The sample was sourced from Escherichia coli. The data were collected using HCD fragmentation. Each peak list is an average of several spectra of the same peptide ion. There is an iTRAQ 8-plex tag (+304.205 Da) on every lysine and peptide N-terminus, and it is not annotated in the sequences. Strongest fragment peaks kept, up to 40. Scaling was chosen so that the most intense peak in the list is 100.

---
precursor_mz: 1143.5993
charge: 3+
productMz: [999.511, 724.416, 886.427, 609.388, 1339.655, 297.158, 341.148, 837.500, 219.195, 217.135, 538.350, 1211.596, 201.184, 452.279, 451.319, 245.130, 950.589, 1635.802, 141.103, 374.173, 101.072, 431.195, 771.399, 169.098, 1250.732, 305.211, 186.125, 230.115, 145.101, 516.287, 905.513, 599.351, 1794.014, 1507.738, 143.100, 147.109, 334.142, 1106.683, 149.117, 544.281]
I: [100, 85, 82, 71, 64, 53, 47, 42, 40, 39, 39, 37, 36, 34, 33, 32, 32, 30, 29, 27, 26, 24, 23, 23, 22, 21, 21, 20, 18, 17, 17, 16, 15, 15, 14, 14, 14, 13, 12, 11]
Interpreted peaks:
| m/z | ion |
|---|---|
| 451.319 | y1 |
| 538.350 | y2 |
| 609.388 | y3 |
| 724.416 | y4 |
| 837.500 | y5 |
| 950.589 | y6 |
| 1106.683 | y8 |
| 1250.732 | y10 |
| 1794.014 | y15 |
| 452.279 | b1 |
| 599.351 | b2 |
| 771.399 | b4 |
| 886.427 | b5 |
| 999.511 | b6 |
| 1211.596 | b8 |
| 1339.655 | b9 |
| 1507.738 | b11 |
| 1635.802 | b12 |
| 141.103 | internal PA-CO |
| 169.098 | internal PA |
| 217.135 | internal PF-CO |
| 245.130 | internal PF |
| 297.158 | internal QPA |
| 334.142 | internal FEG |
| 341.148 | internal PDQ |
| 374.173 | internal PFE |
| 431.195 | internal PFEG |
| 544.281 | internal PFEGL |
| 101.072 | imm. Q |
| 305.211 | tag ion |
Sequence: FFGDDLPDQPAQPFEGLGSGVIIN[Deamidated]ASK
Estimated probability: 99%
Chemical formula: C142[13C]14H238N36[15N]2O48; Calculated mass: 3427.7761 Da; Share of listed intensity explained: 84%; From protein: Periplasmic pH-dependent serine endoprotease DegQ (degQ, P39099); Taxon: Escherichia coli